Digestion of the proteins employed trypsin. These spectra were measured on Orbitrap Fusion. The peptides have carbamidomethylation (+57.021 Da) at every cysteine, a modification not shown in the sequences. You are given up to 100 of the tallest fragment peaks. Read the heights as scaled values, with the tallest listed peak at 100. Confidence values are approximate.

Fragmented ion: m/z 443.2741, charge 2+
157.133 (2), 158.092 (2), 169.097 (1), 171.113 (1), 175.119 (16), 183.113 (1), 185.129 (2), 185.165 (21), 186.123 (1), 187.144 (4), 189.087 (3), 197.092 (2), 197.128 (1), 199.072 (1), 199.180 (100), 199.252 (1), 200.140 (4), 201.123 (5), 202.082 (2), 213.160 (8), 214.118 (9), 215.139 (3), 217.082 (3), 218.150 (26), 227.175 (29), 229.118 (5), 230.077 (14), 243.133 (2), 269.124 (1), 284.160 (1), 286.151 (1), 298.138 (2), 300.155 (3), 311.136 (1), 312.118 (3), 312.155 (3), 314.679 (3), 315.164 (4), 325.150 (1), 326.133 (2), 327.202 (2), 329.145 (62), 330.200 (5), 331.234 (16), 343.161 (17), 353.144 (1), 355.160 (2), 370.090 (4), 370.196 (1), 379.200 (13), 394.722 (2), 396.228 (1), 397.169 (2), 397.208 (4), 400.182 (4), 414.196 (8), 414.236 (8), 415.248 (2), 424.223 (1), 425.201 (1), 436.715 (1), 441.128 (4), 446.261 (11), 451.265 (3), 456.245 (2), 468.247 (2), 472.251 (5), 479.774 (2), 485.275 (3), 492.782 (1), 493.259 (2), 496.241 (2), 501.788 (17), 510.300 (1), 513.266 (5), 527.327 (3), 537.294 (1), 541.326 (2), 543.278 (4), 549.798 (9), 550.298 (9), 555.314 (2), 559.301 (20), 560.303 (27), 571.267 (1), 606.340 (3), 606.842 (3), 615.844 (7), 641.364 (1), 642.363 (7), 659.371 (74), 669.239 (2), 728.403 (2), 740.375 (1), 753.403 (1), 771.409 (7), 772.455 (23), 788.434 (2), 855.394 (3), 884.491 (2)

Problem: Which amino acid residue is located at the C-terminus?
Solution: K, lysine.

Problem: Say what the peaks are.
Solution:
ion	m/z
IA-CO internal	157.133
IA internal	185.129
LV-CO internal	185.165
VN-CO internal	186.123
a2	199.180
y2-H2O	200.140
y2-NH3	201.123
ND-CO internal	202.082
LV internal	213.160
VN internal	214.118
y2	218.150
b2	227.175
DI internal	229.118
ND internal	230.077
DIA internal	300.155
LVN internal	327.202
VND internal	329.145
y3	331.234
NDI internal	343.161
NDIA internal	414.196
y4	446.261
y5-NH3	543.278
b5	555.314
y5	560.303
y6-H2O	641.364
y6	659.371
y7	772.455

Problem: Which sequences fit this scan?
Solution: LLVNDIAK - near certain

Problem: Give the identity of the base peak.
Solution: The identity of the m/z 199.180 peak is a2: the first 2 residues (LL), charge 1+, minus CO.